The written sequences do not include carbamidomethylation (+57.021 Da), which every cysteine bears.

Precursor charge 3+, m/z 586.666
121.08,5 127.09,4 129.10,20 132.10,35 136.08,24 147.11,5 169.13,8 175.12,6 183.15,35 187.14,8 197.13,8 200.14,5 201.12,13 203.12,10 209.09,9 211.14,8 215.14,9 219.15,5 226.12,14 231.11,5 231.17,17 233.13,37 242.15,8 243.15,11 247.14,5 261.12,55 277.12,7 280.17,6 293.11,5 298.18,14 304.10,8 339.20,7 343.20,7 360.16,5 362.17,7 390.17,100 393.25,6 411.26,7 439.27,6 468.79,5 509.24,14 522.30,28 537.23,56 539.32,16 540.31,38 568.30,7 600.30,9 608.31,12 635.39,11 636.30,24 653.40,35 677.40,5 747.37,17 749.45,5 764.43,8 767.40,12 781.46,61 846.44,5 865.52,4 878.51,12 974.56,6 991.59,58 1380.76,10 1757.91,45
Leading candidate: NKPVTLQPIPYEFVI
P(correct): 99%
PTMs: none
Theoretical neutral mass: 1756.9764 Da
Explained intensity: 58%
Bonds covered: 10 of 14
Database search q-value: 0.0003
Protein match: Large ribosomal subunit protein eL21 (NEMVEDRAFT_v1g237086, A7SBD1)
Observed mass: 1756.976 Da
Assignments:
- 132.10: y1
- 136.08: immonium Y
- 226.12: b2-NH3
- 231.17: y2
- 243.15: b2
- 280.17: PVT-H2O internal
- 298.18: PVT internal
- 339.20: LQP internal
- 343.20: TLQ internal
- 390.17: PYE internal
- 411.26: PVTL internal
- 439.27: b4
- 522.30: b5-H2O
- 537.23: PYEF internal
- 539.32: PVTLQ internal
- 540.31: b5
- 600.30: PIPYE internal
- 635.39: b6-H2O
- 653.40: b6
- 747.37: PIPYEF internal
- 767.40: y6
- 781.46: b7
- 878.51: b8
- 974.56: b9-NH3
- 991.59: b9
- 1380.76: b12

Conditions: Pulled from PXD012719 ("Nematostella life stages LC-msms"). Material from Nematostella vectensis was analysed. Digestion was done with trypsin. Spectra from Q Exactive. Processing: isotope clusters collapsed and converted to charge 1; other peaks left as measured.